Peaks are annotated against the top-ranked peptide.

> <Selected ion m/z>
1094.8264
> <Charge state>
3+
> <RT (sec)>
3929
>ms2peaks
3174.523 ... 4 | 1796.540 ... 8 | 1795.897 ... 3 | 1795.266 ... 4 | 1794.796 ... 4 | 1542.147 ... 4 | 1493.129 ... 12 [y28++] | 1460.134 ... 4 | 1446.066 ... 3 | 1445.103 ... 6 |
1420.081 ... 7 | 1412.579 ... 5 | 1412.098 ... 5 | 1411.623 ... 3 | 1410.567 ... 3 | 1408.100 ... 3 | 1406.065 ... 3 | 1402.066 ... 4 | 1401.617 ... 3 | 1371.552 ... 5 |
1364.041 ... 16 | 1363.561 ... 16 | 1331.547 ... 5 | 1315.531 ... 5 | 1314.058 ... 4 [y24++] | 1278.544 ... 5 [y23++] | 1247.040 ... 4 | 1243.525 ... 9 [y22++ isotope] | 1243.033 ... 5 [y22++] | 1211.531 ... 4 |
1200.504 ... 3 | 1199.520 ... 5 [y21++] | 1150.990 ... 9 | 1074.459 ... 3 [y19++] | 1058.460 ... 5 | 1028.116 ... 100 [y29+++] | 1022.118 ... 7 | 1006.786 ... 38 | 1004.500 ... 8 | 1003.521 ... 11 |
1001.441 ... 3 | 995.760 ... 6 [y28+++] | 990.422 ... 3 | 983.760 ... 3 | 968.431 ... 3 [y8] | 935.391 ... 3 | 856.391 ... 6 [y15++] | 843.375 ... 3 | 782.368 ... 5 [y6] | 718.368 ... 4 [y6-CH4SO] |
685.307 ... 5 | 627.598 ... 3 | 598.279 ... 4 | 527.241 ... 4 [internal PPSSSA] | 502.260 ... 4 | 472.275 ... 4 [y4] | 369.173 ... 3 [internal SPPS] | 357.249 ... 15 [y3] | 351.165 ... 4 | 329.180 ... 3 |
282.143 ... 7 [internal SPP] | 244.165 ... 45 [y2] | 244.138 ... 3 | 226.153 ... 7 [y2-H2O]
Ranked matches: {"LSPPSSSAASSYSFSDLNSTRGDADM[Oxidation]YDLPK": "90%"}
PTMs: oxidation on M26
Explained intensity: 50%
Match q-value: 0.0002
Protein match: Emerin (EMD, P50402)
Protein's organism: Homo sapiens
Order not shown by the fragments: L1-S2, P4-S7, S11-Y12, S13-D16, L17-D23, A24-D25, M26-Y27, P30-K31

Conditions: The analysed material came from Homo sapiens. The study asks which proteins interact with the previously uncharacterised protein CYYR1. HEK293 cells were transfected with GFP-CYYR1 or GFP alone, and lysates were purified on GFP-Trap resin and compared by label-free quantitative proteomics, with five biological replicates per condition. Sample conditions: strain: HEK293; material: cell lysate; extract: GFP-Trap affinity pull-down. The digest was prepared with trypsin. These are HCD spectra acquired on Q Exactive HF-X.